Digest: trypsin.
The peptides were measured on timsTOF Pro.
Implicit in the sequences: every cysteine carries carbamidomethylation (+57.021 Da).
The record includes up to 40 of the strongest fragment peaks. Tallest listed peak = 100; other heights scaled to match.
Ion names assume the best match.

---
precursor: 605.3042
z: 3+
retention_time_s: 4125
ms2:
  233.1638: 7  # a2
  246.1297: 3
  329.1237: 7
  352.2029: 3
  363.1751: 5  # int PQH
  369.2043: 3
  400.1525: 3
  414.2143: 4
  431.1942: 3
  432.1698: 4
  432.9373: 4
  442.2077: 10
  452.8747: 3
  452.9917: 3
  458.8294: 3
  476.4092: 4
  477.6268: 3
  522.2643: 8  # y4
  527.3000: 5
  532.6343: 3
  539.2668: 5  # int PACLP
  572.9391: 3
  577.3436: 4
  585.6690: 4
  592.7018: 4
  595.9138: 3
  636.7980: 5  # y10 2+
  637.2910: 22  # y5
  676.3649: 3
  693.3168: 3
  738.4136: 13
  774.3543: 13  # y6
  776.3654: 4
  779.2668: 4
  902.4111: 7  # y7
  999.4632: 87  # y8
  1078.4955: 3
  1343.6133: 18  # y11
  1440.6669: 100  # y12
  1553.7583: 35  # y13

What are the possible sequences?
1. FIIPACLPQHDFAER: almost certain, 99%

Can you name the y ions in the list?
y4, y5, y6, y7, y8, y10, y11, y12 and y13.

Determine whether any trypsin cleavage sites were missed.
Zero.